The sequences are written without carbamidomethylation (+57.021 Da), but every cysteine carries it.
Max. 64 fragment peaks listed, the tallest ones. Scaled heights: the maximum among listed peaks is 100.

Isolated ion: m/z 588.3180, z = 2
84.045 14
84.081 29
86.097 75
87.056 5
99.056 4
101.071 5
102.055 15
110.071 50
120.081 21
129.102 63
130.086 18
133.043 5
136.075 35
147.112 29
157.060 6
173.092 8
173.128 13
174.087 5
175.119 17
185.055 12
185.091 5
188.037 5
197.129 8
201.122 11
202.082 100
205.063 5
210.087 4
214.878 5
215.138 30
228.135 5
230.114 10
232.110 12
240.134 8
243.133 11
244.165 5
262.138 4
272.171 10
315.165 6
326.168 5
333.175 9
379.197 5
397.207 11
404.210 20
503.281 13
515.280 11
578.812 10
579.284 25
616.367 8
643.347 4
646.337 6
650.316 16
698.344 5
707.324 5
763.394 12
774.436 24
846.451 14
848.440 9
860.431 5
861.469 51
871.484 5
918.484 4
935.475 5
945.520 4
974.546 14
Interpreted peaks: Imm-K-NH3 84.081, Imm-L/I 86.097, Imm-N 87.056, y(1)-H2O 129.102, y(1)-NH3 130.086, y(1) 147.112, a(2) 174.087, b(2)-NH3 185.055, b(2) 202.082, y(2) 262.138, b(3) 315.165, y(3) 333.175, y(4) 404.210, y(5) 503.281, y(6) 616.367, y(8) 774.436, y(9) 861.469, y(10) 974.546
Proposed peptide: SNISSAIVAADK [firm]
Mods: none
Elemental formula: C49H86N14O19
Theoretical neutral mass: 1174.6194 Da
Error: +1.8 ppm
Bond coverage: 9 of 11
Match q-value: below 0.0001
Order taken from the database: S1-N2, S5-A6

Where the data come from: organism=Nasonia vitripennis. The digestion used trypsin. Source instrument: Q Exactive HF.